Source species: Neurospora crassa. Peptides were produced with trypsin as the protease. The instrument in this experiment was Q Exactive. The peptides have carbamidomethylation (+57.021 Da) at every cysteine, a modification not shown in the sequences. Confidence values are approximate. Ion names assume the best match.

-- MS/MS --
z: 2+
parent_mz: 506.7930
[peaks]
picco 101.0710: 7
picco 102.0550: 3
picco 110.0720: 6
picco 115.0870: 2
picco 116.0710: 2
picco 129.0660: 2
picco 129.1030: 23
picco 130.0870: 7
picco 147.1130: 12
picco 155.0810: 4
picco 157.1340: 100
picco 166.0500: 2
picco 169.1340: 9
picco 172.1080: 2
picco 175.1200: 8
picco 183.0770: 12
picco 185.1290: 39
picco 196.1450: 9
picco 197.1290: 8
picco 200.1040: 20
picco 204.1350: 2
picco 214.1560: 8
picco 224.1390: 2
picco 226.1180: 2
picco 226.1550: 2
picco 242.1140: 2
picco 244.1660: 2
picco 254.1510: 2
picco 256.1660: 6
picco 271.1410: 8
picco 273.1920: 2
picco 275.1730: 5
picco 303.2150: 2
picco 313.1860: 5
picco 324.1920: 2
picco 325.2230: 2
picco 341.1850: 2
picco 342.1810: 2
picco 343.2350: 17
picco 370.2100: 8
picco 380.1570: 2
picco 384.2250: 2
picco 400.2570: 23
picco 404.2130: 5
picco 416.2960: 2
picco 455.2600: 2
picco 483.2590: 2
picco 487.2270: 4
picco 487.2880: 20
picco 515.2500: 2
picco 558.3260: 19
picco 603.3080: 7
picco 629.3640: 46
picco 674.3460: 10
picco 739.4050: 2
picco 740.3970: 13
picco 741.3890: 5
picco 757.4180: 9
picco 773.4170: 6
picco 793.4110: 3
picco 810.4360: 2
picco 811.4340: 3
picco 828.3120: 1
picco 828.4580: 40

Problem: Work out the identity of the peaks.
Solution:
147.1130	y1 +K
343.2350	y3 +PV
400.2570	y4 +G
487.2880	y5 +S
558.3260	y6 +A
629.3640	y7 +A
757.4180	y8 +Q
828.4580	y9 +A
185.1290	b2 +AI
256.1660	b3 +A
384.2250	b4 +Q
455.2600	b5 +A
129.1030	y1-18
130.0870	y1-17
325.2230	y3-18
739.4050	y8-18
740.3970	y8-17
370.2100	y8-18^2+
811.4340	y9-17
157.1340	a2
155.0810	internal-GP
169.1340	internal-PV-28
172.1080	internal-AQ-28
197.1290	internal-PV
200.1040	internal-AQ
242.1140	internal-SGP
254.1510	internal-GPV
271.1410	internal-AQA
313.1860	internal-IAQ
341.1850	internal-SGPV
101.0710	imm(Q)

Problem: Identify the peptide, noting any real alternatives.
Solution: AIAQAASGPVK
Certainty: 99%

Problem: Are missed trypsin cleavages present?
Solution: No site was missed.

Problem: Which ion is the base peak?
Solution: At m/z 157.1340: a2, corresponding to the first 2 residues (AI), charge 1+, minus CO.

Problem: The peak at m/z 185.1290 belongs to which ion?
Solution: The signal at m/z 185.1290 corresponds to b2, namely the first 2 residues (AI), charge 1+.

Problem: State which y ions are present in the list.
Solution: y1, y3, y4, y5, y6, y7, y8 and y9.